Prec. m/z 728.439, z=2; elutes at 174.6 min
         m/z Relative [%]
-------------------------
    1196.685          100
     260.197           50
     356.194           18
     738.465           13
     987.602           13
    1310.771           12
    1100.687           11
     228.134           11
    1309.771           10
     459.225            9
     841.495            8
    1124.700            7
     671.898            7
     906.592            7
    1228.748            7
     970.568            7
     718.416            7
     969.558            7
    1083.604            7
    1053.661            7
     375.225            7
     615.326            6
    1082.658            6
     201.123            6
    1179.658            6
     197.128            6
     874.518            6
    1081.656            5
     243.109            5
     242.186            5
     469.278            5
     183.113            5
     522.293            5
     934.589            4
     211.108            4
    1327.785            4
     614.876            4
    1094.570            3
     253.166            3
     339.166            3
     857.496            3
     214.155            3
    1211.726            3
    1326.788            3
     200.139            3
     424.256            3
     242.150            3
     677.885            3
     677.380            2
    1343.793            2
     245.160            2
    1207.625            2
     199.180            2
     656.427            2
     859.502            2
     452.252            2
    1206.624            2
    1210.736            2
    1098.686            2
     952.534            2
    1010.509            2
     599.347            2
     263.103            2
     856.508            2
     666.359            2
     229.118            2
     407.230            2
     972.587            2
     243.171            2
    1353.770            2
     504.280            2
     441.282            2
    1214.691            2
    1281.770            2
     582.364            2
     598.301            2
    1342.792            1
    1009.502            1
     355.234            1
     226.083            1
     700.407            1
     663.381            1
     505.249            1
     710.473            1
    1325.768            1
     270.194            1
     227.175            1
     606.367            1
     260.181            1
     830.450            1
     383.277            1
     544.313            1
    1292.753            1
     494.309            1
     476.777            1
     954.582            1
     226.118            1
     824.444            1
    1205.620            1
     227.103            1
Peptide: LNQLLRPVFDLK [firm]
Elemental formula: C68H114N18O17; Calculated mass: 1454.8609 Da; Backbone bonds with an ion: 10 of 11; Protein match: Pyruvate, phosphate dikinase (ppd, Q8KBV0); Residues: 395-406; Taxon: Chlorobaculum tepidum; Order not shown by the fragments: P7-V8
Explained peaks: y2 (260.197); y3 (375.225); y4 (522.293); y6 (718.416); y7 (874.518); y8 (987.602); y8²⁺ (494.309); y9 (1100.687); y10 (1228.748); y10²⁺ (614.876); y11 (1342.792); y11²⁺ (671.898); b2 (228.134); b3 (356.194); b4 (469.278); b5 (582.364); b6 (738.465); b8 (934.589); b9 (1081.656); b10 (1196.685); b11 (1309.771); y2-H2O (242.186); y2-NH3 (243.171); y4-H2O (504.280); y6-H2O (700.407); y7-H2O (856.508); y7-NH3 (857.496); y8-NH3 (970.568); y10-H2O (1210.736); y10-NH3 (1211.726); y10-NH3²⁺ (606.367); y11-NH3 (1325.768); y11-NH3²⁺ (663.381); b2-NH3 (211.108); b3-NH3 (339.166); b4-NH3 (452.252); b10-NH3 (1179.658); a2 (200.139); a4 (441.282); a6 (710.473); a8 (906.592); a9 (1053.661); a11 (1281.770); internal PV (197.128); internal LL-CO (199.180); internal DL-CO (201.123); internal QL-CO (214.155); internal LL (227.175); internal DL (229.118); internal QL (242.150); internal NQ (243.109); internal FD (263.103); internal LR (270.194); internal QLL (355.234); internal LLR (383.277); internal PVFD (459.225); b9 isotope (1082.658); b11 isotope (1310.771); y11 isotope (1343.793)

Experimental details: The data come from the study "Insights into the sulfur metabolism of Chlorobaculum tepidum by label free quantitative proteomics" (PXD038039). The origin of the sample is Chlorobaculum tepidum TLS. Conditions of this sample: material: whole cell lysate; time: 40 hours post incubation. The proteins underwent trypsin digestion. Fragmentation mode: HCD.